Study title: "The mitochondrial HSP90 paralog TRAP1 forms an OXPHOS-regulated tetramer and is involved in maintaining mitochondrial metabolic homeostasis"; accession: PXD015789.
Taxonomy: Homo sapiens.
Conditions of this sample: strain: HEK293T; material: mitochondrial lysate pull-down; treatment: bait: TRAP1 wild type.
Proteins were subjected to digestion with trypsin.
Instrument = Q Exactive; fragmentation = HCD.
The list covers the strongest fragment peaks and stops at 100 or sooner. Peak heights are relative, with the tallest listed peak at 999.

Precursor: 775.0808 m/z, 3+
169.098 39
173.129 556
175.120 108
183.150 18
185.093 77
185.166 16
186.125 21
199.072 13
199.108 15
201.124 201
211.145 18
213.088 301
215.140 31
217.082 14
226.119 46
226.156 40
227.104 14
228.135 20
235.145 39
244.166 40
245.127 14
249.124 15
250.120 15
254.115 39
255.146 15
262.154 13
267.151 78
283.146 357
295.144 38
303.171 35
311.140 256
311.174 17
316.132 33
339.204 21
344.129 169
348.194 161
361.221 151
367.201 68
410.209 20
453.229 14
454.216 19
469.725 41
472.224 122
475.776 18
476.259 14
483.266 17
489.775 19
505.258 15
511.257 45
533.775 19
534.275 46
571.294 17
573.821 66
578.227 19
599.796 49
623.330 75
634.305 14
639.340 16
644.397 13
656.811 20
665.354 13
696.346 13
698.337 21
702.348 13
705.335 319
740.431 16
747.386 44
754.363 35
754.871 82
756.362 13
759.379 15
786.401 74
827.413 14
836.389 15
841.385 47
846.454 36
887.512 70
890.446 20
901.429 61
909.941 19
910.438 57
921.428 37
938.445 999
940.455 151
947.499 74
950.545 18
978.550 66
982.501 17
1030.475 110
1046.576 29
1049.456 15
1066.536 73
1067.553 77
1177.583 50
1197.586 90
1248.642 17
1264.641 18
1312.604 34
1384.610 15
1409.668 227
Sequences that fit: no confident match
Observed mass: 2322.221 Da